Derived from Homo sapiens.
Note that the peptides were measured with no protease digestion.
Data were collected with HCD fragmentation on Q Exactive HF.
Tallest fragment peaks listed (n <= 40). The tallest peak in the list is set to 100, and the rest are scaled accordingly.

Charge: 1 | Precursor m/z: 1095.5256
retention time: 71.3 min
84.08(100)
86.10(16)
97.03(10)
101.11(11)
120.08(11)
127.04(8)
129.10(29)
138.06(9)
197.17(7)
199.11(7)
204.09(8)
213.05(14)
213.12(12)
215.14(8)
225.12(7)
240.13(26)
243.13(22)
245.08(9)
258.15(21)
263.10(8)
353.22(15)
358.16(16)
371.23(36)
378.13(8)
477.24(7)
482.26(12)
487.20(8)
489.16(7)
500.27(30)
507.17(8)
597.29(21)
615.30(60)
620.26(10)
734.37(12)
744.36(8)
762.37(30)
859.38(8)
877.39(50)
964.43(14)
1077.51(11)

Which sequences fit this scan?
KEIEDFDSL, secure, 99%

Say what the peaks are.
[(84.08, "immonium K-NH3"), (86.10, "immonium L/I"), (101.11, "a1"), (120.08, "immonium F"), (215.14, "internal-EI-CO"), (225.12, "internal-EI-H2O"), (243.13, "internal-EI"), (245.08, "internal-ED"), (258.15, "b2"), (263.10, "internal-DF"), (358.16, "internal-IED"), (371.23, "b3"), (378.13, "internal-DFD"), (482.26, "b4-H2O"), (487.20, "internal-EIED"), (500.27, "b4"), (507.17, "internal-EDFD"), (597.29, "b5-H2O"), (615.30, "b5"), (734.37, "a6"), (744.36, "b6-H2O"), (762.37, "b6"), (859.38, "b7-H2O"), (877.39, "b7"), (964.43, "b8"), (1077.51, "p-H2O")]

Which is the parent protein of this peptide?
Ran GTPase-activating protein 1 (RANGAP1, P46060), residues 43 to 51.